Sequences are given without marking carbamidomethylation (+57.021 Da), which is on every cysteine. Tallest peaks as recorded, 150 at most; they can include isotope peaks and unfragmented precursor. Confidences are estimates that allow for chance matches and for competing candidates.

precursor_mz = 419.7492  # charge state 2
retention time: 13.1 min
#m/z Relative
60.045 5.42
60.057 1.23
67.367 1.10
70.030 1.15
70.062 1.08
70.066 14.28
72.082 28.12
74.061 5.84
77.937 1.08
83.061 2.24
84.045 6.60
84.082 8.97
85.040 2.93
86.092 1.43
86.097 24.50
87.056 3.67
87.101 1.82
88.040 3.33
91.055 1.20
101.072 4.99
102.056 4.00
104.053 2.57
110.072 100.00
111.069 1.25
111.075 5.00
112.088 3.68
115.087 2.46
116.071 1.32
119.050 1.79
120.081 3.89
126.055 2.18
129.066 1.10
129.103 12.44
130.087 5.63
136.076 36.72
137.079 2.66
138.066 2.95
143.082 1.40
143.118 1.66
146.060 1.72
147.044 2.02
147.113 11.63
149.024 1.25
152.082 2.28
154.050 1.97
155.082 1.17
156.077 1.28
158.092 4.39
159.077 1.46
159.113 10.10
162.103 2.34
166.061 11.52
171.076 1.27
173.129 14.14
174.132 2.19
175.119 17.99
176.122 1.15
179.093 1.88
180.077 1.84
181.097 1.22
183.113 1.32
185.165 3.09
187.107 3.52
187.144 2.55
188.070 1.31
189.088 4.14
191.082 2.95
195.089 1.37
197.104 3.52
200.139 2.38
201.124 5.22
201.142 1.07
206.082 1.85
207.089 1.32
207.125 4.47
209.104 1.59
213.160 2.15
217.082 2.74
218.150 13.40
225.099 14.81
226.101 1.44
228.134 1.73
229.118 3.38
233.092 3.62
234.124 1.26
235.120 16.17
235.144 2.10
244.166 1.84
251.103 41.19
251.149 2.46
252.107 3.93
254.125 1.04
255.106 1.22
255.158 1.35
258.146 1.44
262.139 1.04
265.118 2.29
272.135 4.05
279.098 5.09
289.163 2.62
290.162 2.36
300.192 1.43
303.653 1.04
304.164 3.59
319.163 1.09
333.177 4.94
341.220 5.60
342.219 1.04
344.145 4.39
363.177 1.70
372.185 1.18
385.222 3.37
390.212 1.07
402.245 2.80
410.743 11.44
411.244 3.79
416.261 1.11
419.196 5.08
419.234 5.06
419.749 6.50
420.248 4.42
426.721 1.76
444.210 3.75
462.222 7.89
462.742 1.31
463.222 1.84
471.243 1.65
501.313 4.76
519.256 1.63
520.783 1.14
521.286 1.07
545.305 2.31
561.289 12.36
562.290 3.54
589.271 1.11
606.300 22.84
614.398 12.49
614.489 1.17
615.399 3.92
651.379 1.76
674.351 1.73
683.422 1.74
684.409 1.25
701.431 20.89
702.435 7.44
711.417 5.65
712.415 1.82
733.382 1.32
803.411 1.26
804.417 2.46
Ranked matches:
- HSLVLNR [0.99]
Modified residues: none | Elemental formula: C36H63N13O10 | Precursor mass error: +2.1 ppm | Matched intensity: 39% | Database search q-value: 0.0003 | Order not shown by the fragments: none
Ion assignments: {"110.07": "imm H", "72.08": "imm V", "86.10": "imm L/I", "701.43": "y6", "175.12": "y1", "225.10": "b2", "614.40": "y5", "410.74": "precursor-H2O 2+", "702.44": "y6 M+1", "419.75": "precursor 2+", "60.05": "imm S", "111.08": "imm H M+1", "501.31": "y4", "420.25": "precursor 2+ M+1", "158.09": "y1-NH3", "272.14": "y2-NH3", "615.40": "y5 M+1", "411.24": "precursor-H2O 2+ M+1", "112.09": "imm R-NH3", "87.06": "imm N", "197.10": "a2", "385.22": "y3-NH3", "402.25": "y3", "289.16": "y2", "87.10": "imm L/I M+1", "683.42": "y6-H2O", "226.10": "b2 M+1", "300.19": "internal SLV", "207.09": "b2-H2O", "684.41": "y6-NH3", "176.12": "y1 M+1"}

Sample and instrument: Proteolysis was carried out with trypsin. Fragment ions were generated by HCD.